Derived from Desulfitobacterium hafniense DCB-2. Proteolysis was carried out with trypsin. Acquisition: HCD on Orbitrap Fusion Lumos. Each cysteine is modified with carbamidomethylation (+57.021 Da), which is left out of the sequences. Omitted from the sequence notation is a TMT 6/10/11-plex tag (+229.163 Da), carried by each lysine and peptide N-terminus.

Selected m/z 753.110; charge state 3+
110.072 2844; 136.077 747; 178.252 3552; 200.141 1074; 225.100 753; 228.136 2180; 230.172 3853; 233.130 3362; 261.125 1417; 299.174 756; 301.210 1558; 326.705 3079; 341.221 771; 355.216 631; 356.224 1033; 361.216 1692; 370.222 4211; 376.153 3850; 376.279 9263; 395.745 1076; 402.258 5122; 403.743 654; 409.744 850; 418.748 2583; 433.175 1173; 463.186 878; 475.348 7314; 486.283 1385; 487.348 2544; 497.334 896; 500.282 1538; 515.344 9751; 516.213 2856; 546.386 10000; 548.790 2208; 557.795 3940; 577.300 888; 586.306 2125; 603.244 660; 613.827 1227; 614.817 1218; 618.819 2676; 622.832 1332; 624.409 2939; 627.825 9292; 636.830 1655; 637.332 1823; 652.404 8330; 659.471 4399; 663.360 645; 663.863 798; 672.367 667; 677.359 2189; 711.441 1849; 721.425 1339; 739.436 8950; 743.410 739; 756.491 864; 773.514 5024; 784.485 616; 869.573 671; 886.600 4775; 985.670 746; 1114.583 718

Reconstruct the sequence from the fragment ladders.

The precursor at m/z 753.110 with charge 3+ has a neutral mass of 2256.308 Da.

y-ion ladder, read starting at the C-terminus, from H2O plus a proton (19.018):
y1 376.279: +357.261 = K(+229.16)
y2 475.348: +99.069 = V
y3 546.386: +71.038 = A
y4 659.471: +113.085 = L/I
y5 773.514: +114.043 = N
y6 886.600: +113.086 = L/I
y7 985.670: +99.070 = V
Going from the last y ion to the whole peptide (MH+): 1271.65 = an unread stretch

Take a proton (1.007) as the start and read the b series from the N-terminus:
b1 301.210: +300.203 = A with the terminal +229.16
b2 402.258: +101.048 = T
b3 515.344: +113.086 = L/I
b4 652.404: +137.060 = H
b5 739.436: +87.032 = S
b ion 1114.583: +375.147 = an unread stretch

Across the two ladders, b 1114.583 to the complement of y 985.670: 158.07 = maybe A + S, or G + T; order not shown

That gives ATLHS[375.147][158.07]VLNLAVK; these steps do not settle the rest. L is written for L/I.

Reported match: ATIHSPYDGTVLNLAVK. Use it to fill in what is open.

375.147: PYD, 375.143 by calculation
158.07: GT, 158.069 by calculation
Whole peptide: calculated 2256.288 Da, measured 2256.308.

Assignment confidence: firm, 99%
Peak identities: y3 546.39, b3 515.34, b10-H2O(2+) 627.83, y1 376.28, b5 739.44, b4 652.40, y2 475.35, b2 402.26, y5 773.51, y6 886.60, y4 659.47, b5(2+) 370.22, b8(2+) 557.80, intact tag 230.17, int(PYD) 376.15, int(PY-CO) 233.13, b4(2+) 326.71, a4 624.41, imm H 110.07, b6(2+) 418.75, a3 487.35, b8-H2O(2+) 548.79, b11-H2O(2+) 677.36, int(LN) 228.14, b9(2+) 586.31, a5 711.44, b10(2+) iso1 637.33, b5-H2O(2+) 361.22, b10(2+) 636.83, b1 301.21, b7(2+) 500.28, int(PY) 261.13, b5-H2O 721.43, int(PYDG) 433.18, int(LN-CO) 200.14, b3-H2O 497.33, b9-H2O(2+) 577.30, int(SPYD) 463.19, y5-NH3 756.49, b6-H2O(2+) 409.74, int(LNL) 341.22, int(NLA) 299.17, int(HS) 225.10, imm Y 136.08, y7 985.67, b8 1114.58, y6-NH3 869.57